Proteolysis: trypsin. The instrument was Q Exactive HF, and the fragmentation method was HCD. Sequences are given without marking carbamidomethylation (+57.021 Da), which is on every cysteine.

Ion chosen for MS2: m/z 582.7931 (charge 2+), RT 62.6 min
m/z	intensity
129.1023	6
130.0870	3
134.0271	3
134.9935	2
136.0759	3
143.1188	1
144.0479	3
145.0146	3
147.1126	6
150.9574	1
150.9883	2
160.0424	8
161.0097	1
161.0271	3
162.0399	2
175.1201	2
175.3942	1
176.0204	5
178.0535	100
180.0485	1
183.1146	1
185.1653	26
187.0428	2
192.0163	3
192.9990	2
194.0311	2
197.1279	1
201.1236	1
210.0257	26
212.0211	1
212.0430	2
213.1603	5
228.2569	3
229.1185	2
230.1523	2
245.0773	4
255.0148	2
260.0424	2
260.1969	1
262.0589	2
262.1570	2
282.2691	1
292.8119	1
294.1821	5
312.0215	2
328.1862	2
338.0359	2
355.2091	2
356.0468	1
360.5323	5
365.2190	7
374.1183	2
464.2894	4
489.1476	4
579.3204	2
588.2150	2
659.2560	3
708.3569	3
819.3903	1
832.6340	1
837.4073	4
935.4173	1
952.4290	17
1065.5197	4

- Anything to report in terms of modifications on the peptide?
  None to report.

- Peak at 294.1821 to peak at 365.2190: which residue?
  The difference is 71.0369, which corresponds to alanine (A), residue mass 71.0371.

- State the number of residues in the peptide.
  A total of 10 residues.

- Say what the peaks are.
  185.1653: a_2
952.4290: y_8
365.2190: y_3
147.1126: y_1
129.1023: y_1-H2O
294.1821: y_2
213.1603: b_2
837.4073: y_7
1065.5197: y_9
489.1476: internal DEED
464.2894: y_4
130.0870: y_1-NH3
708.3569: y_6
579.3204: y_5
374.1183: internal DEE
328.1862: b_3
935.4173: y_8-NH3
819.3903: y_7-H2O

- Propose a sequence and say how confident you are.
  {"VLDEEDVAFK": "99%"}

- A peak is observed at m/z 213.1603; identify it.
  m/z 213.1603 represents b_2, namely the first 2 residues (VL), charge 1+.

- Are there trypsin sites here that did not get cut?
  No missed sites.